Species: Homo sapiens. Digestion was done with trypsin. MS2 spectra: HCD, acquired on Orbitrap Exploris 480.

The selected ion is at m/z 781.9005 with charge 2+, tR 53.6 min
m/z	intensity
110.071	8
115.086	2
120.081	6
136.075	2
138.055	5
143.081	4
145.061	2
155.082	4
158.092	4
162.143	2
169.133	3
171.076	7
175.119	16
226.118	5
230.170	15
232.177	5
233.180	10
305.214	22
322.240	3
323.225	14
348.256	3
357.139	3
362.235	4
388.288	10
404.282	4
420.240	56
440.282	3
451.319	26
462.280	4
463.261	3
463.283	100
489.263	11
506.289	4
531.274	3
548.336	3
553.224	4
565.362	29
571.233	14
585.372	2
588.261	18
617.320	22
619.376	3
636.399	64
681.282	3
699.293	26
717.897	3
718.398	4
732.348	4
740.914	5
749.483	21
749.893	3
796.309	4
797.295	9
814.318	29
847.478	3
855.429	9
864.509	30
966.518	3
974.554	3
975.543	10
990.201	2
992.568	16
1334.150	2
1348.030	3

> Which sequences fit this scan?
[TMTpro]-DC[Trioxidation]QDIANK[TMTpro] - strong

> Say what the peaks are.
305.214 cleaved tag | 420.240 b1 | 451.319 y1 | 548.336 y2-NH3 | 553.224 b2-H2O | 565.362 y2 | 571.233 b2 | 619.376 y3-NH3 | 636.399 y3 | 681.282 b3-H2O | 699.293 b3 | 749.483 y4 | 796.309 b4-H2O | 797.295 b4-NH3 | 814.318 b4 | 847.478 y5-NH3 | 864.509 y5 | 974.554 y6-H2O | 975.543 y6-NH3 | 992.568 y6

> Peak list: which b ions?
b1, b2, b3 and b4.

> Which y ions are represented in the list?
y1, y2, y3, y4, y5 and y6.

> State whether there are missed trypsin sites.
Zero missed sites.

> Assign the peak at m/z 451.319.
m/z: 451.319 | Ion: y1 | Description: the last residue (K), charge 1+